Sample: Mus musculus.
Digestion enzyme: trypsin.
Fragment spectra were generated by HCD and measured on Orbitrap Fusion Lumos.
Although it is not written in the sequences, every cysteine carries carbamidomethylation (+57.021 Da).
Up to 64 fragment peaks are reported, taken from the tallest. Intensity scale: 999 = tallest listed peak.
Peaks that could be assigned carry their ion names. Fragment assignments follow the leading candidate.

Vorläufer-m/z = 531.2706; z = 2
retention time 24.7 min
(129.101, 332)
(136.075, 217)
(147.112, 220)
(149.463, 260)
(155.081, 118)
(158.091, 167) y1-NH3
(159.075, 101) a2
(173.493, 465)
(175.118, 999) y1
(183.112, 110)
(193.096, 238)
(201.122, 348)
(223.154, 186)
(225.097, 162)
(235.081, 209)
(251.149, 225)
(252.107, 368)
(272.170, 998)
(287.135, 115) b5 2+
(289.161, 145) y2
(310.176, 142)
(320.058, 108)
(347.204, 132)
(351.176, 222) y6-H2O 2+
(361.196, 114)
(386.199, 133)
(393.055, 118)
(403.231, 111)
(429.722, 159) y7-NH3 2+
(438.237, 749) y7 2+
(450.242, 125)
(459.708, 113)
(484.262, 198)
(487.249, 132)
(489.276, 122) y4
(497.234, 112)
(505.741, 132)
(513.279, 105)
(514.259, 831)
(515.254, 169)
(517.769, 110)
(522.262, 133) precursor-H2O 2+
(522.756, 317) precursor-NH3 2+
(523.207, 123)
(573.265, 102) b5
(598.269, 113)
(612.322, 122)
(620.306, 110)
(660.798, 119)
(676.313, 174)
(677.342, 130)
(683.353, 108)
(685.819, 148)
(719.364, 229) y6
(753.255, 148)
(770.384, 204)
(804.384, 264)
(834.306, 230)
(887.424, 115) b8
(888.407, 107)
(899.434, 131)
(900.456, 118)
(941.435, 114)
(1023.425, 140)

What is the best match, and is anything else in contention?
#1 ADRTESLNR (0.98)

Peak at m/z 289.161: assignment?
m/z 289.161 is due to y2, that is, the last 2 residues (NR), charge 1+.